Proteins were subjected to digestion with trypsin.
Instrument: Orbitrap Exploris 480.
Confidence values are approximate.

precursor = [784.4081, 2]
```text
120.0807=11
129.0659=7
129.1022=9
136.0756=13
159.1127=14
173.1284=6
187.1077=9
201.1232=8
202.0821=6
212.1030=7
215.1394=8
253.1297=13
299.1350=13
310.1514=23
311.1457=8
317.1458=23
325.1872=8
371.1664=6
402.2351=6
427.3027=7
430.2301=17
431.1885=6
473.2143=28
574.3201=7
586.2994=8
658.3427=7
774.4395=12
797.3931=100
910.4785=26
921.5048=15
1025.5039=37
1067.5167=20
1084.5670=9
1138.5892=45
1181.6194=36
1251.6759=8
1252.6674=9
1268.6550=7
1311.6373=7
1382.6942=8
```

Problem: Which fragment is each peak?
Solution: {"y7+": 797.39, "y10+": 1138.59, "y9+": 1025.50, "y4+": 473.21, "y8+": 910.48, "b3+": 317.15, "y3+": 310.15, "b4+": 430.23, "y2+": 253.13, "imm Y": 136.08, "b3-H2O+": 299.14, "y5+": 586.30, "int. IPN": 325.19, "y11+": 1251.68, "int. PN": 212.10, "b6+": 658.34, "a4+": 402.24}

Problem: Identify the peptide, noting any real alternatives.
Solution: TSQILDIPNIYGPH, probability 0.99

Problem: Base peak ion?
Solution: The ion y7+ gives the peak at m/z 797.3931; it corresponds to the last 7 residues (PNIYGPH), charge 1+.

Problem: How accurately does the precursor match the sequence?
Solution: Using the theoretical m/z of 784.4094, one obtains an error of -1.6 ppm.

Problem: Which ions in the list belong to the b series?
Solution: b3, b4 and b6.